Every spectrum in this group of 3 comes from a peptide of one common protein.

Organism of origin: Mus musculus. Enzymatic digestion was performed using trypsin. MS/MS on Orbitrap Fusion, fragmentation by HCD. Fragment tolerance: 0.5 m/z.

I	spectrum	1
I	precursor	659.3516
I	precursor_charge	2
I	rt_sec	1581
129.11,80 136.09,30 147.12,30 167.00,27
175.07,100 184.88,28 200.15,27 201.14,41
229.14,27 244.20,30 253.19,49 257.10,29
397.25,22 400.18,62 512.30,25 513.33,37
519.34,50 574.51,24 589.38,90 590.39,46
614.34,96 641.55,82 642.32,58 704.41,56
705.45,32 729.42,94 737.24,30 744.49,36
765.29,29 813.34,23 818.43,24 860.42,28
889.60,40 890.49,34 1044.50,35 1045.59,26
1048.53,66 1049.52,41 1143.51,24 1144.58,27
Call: LRGTADDMLAVR 99%
Labelled peaks: 175.07 y1 | 253.19 b2-NH3 | 257.10 y2-NH3 | 589.38 y5 | 590.39 y5 13C | 614.34 b6 | 704.41 y6 | 705.45 y6 13C | 729.42 b7 | 860.42 b8 | 890.49 y8 | 1044.50 b10 | 1045.59 b10 13C | 1048.53 y10 | 1049.52 y10 13C | 1143.51 b11

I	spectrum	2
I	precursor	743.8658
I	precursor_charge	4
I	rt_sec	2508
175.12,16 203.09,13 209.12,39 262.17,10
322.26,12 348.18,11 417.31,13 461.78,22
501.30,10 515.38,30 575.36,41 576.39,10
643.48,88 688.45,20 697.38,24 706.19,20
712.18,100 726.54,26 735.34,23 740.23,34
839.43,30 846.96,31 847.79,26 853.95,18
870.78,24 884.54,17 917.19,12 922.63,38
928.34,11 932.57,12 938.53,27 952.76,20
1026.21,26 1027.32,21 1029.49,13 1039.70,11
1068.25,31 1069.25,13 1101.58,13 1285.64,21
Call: AHLDNSSLGMSQPRPSPGAFPHLPSESR 99%
Labelled peaks: 175.12 y1 | 209.12 b2 | 262.17 y2 | 322.26 b3 | 461.78 y8++ | 575.36 y5 | 576.39 y5 13C | 688.45 y6 | 697.38 a7 | 740.23 y14++ | 884.54 y25+++ | 917.19 b18++ | 922.63 y8 | 952.76 b19++ | 1026.21 b20++ | 1039.70 y19++ | 1068.25 y20++

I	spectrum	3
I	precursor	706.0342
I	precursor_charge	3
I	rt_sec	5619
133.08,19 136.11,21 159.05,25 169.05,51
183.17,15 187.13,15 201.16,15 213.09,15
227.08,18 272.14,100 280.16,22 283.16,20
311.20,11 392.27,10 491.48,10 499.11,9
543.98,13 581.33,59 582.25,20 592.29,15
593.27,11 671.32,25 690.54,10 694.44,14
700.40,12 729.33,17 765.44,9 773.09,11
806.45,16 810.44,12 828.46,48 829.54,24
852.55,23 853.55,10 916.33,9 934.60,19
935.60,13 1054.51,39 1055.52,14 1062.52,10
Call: APAWATMVPEPISALPPDPR 99%
Labelled peaks: 159.05 imm(W) | 169.05 b2 | 272.14 y2 | 581.33 y5 | 582.25 y5 13C | 694.44 y6 | 700.40 parent-H2O+++ | 729.33 b7 | 765.44 y7 | 810.44 y15++ or b8-H2O | 828.46 b8 | 829.54 b8 13C | 852.55 y8 | 853.55 y8 13C | 1054.51 b10 | 1055.52 b10 13C | 1062.52 y10

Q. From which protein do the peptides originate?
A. Rho GTPase-activating protein 23 (Arhgap23, Q69ZH9).

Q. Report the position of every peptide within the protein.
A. APAWATMVPEPISALPPDPR (201-220), AHLDNSSLGMSQPRPSPGAFPHLPSESR (238-265), LRGTADDMLAVR (1371-1382).

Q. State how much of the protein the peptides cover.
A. Coverage: 60 of 1483 residues, 4%.